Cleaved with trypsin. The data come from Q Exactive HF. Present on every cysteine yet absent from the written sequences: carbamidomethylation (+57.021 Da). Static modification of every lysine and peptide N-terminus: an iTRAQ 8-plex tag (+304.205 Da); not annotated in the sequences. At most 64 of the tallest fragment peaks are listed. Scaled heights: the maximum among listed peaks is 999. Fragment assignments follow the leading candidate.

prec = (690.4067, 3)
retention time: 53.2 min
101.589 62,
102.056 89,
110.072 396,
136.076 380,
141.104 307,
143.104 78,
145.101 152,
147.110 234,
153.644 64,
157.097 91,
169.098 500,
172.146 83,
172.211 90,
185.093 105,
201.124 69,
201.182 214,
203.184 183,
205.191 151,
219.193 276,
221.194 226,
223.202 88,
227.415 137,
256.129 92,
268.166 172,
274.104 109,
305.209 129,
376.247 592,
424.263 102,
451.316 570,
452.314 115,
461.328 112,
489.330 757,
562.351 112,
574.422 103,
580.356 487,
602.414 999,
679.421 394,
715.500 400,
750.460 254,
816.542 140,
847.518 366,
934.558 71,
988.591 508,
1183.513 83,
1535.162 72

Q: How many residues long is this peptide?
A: The peptide is 14 residues long.

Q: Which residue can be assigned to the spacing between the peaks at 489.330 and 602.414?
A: The difference is 113.084, which corresponds to leucine or isoleucine (L/I), residue mass 113.084.

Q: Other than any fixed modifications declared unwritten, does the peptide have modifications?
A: Negative.

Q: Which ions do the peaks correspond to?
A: immonium E at 102.056; int(SP-CO) at 157.097; int(PA) at 169.098; int(SP) at 185.093; int(SPA) at 256.129; int(PAV) at 268.166; int(TGD) at 274.104; intact tag at 305.209; b1 at 376.247; y5^2 at 424.263; y1 at 451.316; b2 at 489.330; y2-H2O at 562.351; a3 at 574.422; y2 at 580.356; b3 at 602.414; y3 at 679.421; b4 at 715.500; y4 at 750.460; b5 at 816.542; y5 at 847.518; b7 at 988.591

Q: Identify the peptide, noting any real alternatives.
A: ALLLTGDFSPAVEK (99%)

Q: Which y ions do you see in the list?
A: y1, y2, y3, y4 and y5.

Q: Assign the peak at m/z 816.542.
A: m/z 816.542 is identified as b5, representing the first 5 residues (ALLLT), charge 1+.